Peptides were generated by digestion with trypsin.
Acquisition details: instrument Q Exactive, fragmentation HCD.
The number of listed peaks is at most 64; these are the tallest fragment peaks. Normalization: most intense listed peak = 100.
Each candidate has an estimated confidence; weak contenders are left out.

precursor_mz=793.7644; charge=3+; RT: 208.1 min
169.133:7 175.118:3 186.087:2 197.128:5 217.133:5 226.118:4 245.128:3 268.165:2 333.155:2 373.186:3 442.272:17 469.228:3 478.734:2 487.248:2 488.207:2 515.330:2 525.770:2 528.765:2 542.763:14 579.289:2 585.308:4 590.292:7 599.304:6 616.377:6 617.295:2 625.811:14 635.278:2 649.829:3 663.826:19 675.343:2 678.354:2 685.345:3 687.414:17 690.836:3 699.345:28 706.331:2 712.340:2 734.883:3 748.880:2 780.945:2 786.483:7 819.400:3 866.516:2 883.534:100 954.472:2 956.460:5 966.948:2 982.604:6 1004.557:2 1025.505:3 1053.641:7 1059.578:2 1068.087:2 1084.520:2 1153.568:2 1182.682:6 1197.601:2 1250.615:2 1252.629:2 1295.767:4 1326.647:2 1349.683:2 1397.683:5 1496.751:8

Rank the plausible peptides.
FPQFDAIHQLEAVPVATVQLR, very high, 99%

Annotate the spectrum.
int VP-CO (169.13); y1 (175.12); int VP (197.13); a2 (217.13); int PQ (226.12); b2 (245.13); int AVP (268.17); b3 (373.19); y8++ (442.27); b8++ (478.73); y4 (515.33); b9++ (542.76); b10++ (599.30); y5 (616.38); b5 (635.28); b11++ (663.83); y6 (687.41); b12-NH3++ (690.84); b12++ (699.35); b13++ (748.88); y14++ (780.95); y7 (786.48); b7 (819.40); y8-NH3 (866.52); y8 (883.53); b8 (956.46); y9 (982.60); y10 (1053.64); y19-NH3++ (1059.58); y19++ (1068.09); b9 (1084.52); y11 (1182.68); b10 (1197.60); y12 (1295.77); b11 (1326.65); b12 (1397.68); b13 (1496.75)

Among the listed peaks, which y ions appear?
y1, y4, y5, y6, y7, y8, y9, y10, y11, y12, y14 and y19.

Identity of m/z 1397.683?
What appears at m/z 1397.683 is b12, namely the first 12 residues (FPQFDAIHQLEA), charge 1+.

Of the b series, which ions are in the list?
b2, b3, b5, b7, b8, b9, b10, b11, b12 and b13.